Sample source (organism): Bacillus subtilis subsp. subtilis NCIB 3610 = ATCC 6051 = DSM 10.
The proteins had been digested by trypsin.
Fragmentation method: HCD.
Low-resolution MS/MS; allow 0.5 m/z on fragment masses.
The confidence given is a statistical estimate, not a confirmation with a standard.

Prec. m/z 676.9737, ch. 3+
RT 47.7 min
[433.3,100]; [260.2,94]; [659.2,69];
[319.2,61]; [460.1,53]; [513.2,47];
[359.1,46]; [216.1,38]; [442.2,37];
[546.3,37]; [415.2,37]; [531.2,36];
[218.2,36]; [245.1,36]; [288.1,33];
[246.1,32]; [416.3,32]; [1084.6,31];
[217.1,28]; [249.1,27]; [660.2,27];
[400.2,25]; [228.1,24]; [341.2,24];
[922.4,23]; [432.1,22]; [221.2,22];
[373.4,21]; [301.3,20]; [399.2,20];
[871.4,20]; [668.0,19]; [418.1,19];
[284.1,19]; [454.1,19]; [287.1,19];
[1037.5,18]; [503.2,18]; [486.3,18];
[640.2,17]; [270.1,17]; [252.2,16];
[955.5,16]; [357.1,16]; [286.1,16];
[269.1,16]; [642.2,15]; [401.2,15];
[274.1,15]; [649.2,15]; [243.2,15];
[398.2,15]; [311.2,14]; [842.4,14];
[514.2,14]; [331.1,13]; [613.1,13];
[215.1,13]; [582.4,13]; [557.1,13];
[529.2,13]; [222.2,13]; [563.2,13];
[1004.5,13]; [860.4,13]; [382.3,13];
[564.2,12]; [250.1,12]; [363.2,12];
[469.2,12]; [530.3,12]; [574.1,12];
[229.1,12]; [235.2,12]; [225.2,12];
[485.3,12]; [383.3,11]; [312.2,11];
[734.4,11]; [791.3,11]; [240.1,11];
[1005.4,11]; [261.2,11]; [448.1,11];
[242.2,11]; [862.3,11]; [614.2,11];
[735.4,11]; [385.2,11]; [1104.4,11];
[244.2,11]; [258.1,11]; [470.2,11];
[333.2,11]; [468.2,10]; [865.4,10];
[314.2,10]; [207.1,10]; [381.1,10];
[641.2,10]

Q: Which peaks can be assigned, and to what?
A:
y2 284.1
y3 341.2
y4 454.1
y5 582.4
y7 865.4
y8 922.4
y9 1037.5
y15²⁺ 871.4
b2 288.1
b3 448.1
b2-H2O 270.1
a2 260.2
y11³⁺ or y7²⁺ 433.3

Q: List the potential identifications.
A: TWC[Carbamidomethyl]LGNEMDGPWQIGHK (very strong)

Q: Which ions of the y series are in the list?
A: y2, y3, y4, y5, y7, y8, y9 and y15.

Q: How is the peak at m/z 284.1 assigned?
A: Ion: y2. m/z: 284.1. Corresponds to the last 2 residues (HK), charge 1+.

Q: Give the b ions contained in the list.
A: b2 and b3.